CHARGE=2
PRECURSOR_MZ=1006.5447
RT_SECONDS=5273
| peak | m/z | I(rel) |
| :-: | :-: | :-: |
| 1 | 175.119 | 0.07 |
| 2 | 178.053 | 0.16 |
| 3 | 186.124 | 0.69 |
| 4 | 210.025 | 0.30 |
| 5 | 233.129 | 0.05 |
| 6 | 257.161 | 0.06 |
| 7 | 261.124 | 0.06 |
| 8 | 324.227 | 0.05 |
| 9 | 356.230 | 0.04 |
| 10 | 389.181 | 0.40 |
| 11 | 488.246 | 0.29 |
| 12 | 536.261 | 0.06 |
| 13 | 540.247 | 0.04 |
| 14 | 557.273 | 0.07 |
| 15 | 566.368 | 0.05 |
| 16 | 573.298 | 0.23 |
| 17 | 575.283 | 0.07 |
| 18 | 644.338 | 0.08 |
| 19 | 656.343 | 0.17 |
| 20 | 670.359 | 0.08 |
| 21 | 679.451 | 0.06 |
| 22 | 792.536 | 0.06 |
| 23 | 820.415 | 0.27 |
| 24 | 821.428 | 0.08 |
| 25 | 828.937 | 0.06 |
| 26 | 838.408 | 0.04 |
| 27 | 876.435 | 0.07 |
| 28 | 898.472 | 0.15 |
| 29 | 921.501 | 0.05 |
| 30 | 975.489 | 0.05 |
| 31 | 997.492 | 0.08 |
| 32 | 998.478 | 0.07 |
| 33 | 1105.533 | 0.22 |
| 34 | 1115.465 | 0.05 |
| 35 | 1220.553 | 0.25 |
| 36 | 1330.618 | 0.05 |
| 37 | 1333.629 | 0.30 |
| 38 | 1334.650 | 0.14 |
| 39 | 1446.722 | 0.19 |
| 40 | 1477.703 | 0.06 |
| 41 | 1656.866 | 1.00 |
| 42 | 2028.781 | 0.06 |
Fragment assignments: y1 +R = 175.119; y5 = 573.298; y6 +A = 644.338; y10 = 1105.533; y11 +D = 1220.553; y13 +LI = 1446.722; y15 +PL = 1656.866; y15(2+) = 828.937; y17(2+) +GK = 921.501; b4 = 356.230; b6 +PL = 566.368; b7 +L = 679.451; b8 +I = 792.536; internal GK = 186.124; internal AGK = 257.161; internal PLL = 324.227
First choice: VAGKPLLIDC(+57.02)STIAPETAR - confident, 99%
Calculated monoisotopic mass: 2011.0772 Da | Bonds covered: 9 of 18 | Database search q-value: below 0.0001 | Protein: 3-hydroxyisobutyrate dehydrogenase (mmsB, P28811) | Taxon: Pseudomonas aeruginosa

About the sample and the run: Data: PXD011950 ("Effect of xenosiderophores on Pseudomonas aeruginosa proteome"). Taxon: Pseudomonas aeruginosa PAO1. The sample: strain: PAO1; material: cell lysate; medium: iron-starvation medium. Proteins were cut into peptides with trypsin. MS instrument: Q Exactive.